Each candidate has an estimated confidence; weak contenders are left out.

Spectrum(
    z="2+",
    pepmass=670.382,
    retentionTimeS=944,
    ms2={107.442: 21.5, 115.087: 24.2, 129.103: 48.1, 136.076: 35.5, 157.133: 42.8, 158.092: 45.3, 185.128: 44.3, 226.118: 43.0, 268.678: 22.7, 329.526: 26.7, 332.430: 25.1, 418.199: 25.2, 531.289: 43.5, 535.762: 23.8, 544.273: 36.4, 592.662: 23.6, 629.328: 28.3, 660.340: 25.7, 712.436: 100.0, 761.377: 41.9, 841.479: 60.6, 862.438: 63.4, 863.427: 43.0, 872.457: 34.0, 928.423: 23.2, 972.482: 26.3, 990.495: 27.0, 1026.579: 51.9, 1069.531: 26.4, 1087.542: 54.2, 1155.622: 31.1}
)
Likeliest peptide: AIEGKEPVILDR (probable)
Molecular formula: C59H102N16O19 | Monoisotopic mass: 1338.7507 Da | From protein: tRNA uridine 5-carboxymethylaminomethyl modification enzyme MnmG (mnmG, A0A4P9CBN3) | Residues: 394-405 | Observed mass: 1338.749 Da | Order taken from the database: A1-I2, G4-K5, P7-R12
Assigned peaks: a2 at 157.133; y1-NH3 at 158.092; b2 at 185.128; y6 at 712.436; y7 at 841.479; y9 at 1026.579; y10 at 1155.622
Probable co-eluting peptide: NAIDKSEYPQTTELENR [z=3] - y4 at 531.289; b6 at 629.328; y6 at 761.377; y9 at 1087.542

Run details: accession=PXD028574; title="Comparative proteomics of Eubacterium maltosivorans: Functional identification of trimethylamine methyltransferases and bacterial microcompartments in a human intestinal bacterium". The sample comes from Eubacterium maltosivorans. Sample details: material: cells; medium: basal medium with 2.5 g/L peptone and 2.5 g/L yeast extract; time: late exponential phase. enzyme=trypsin. Which instrument and fragmentation? Orbitrap Exploris 480 and HCD.